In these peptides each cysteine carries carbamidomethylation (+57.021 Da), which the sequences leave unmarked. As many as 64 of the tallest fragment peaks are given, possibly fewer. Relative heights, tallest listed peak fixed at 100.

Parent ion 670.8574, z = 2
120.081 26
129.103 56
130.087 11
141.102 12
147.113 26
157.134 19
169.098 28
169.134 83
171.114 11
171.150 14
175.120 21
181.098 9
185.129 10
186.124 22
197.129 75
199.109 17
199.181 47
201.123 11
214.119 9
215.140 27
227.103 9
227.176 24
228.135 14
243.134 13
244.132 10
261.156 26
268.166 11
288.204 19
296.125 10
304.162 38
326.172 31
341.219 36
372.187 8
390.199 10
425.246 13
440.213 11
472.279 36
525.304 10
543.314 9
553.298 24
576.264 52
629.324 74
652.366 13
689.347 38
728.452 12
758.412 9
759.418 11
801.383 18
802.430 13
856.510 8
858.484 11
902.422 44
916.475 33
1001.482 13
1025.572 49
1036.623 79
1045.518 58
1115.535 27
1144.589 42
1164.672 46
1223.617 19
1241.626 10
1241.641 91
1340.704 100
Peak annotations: 147.113 = y1, 261.156 = y2, 390.199 = y3, 576.264 = y5, 689.347 = y6, 802.430 = y7, 916.475 = y8, 1045.518 = y9, 1144.589 = y10, 1241.641 = y11, 197.129 = b2, 652.366 = b6, 129.103 = y1-H2O, 130.087 = y1-NH3, 244.132 = y2-NH3, 372.187 = y3-H2O, 169.134 = a2, 1340.704 = precursor, 326.172 = int(PVE), 341.219 = int(NLL), 440.213 = int(PVEN), 553.298 = int(PVENL)
Suggested sequence: VPVENLLGEENK
Confidence: 0.99
Other candidates: -
Formula: C58H97N15O21
Organism: Sordaria macrospora
Observed mass: 1339.700 Da
Order taken from the database: G8-E9

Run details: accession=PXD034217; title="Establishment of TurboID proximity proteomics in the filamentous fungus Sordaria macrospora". Species sampled: Sordaria macrospora. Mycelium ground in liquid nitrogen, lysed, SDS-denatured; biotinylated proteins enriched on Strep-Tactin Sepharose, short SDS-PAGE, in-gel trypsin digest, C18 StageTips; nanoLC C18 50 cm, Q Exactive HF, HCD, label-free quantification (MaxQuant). Experimental condition: material: mycelium; medium: Sordaria Westergaard's medium with 50 nM biotin and 40 mg/L arginine; time: 4 days growth; treatment: biotin boost 10 µM, 30 min; extract: biotin affinity purification (Strep-Tactin). Proteolysis: trypsin. The peptides were measured on Q Exactive HF. Note that fragments of known charge are reported as if singly charged.